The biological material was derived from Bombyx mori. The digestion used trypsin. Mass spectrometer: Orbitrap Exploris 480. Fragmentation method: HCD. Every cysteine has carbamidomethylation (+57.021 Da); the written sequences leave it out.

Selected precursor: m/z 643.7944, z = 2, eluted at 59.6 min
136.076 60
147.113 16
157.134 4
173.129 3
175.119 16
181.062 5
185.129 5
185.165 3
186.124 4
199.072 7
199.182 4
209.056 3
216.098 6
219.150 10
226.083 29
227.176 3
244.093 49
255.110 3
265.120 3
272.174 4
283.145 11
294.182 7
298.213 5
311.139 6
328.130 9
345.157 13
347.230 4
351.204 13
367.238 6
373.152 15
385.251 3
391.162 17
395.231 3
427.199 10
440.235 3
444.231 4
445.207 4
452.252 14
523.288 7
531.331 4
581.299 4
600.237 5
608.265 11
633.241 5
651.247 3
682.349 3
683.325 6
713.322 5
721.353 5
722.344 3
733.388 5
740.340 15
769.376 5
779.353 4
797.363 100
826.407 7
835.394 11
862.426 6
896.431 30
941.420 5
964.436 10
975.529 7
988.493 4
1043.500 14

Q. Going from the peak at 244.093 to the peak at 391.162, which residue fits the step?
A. Observed 147.069, residue mass 147.068, matched to phenylalanine (F).

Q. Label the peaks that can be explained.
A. [(147.113, "y1"), (294.182, "y2"), (351.204, "y3"), (452.252, "y4"), (523.288, "y5"), (683.325, "y6"), (740.340, "y7"), (797.363, "y8"), (896.431, "y9"), (1043.500, "y10"), (244.093, "b2"), (391.162, "b3"), (779.353, "y8-H2O"), (226.083, "b2-H2O"), (373.152, "b3-H2O"), (216.098, "a2")]

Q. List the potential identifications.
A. ENFVGGCATGFK (confidence 0.99)